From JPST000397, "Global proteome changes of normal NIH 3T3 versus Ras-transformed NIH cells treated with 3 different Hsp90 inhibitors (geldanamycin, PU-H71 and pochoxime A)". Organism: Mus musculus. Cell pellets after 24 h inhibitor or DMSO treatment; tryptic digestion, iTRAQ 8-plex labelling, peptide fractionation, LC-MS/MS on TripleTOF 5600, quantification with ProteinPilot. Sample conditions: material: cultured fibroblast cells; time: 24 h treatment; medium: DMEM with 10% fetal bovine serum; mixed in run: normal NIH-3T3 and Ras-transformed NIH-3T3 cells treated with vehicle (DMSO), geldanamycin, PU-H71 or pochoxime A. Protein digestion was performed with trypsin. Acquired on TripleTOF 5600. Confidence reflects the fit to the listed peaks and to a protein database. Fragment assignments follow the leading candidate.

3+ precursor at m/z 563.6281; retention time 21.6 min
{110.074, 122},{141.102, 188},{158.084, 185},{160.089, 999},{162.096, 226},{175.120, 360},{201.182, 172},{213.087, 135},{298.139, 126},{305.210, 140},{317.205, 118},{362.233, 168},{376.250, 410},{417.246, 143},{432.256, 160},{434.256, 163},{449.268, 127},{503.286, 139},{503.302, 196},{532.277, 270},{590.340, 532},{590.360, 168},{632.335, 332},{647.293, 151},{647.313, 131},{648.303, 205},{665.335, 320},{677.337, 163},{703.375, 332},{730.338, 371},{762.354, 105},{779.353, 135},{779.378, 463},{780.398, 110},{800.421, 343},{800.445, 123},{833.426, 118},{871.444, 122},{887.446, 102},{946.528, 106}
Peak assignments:
- y1 +R, 175.120
- y4 +SGL, 432.256
- y5 +A, 503.286
- y6 +E, 632.335
- y7 +A, 703.375
- y8 +P, 800.421
- y9 +S, 887.446
- b1 +[+304.2054]-A, 376.250
- b3 +VD, 590.340
- y13-H2O++, 648.303
- b6-H2O, 871.444
- PAE internal, 298.139
- intact tag, 305.210
Sequence: [+304.2054]-AVDPDSPAEASGLR
How sure: confident, 99%
Modifications: an iTRAQ 8-plex tag on the N-terminus
Chemical formula: C64[13C]7H117N20[15N]O26
Mass error: -3.5 ppm
Share of listed intensity explained: 37%
Bonds covered: 9 of 13
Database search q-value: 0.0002
From protein: Na(+)/H(+) exchange regulatory cofactor NHE-RF1 (Nherf1, P70441)
Position in protein: 176-189
Order not fixed by the main ion series: V2-D3, P4-D5, S11-L13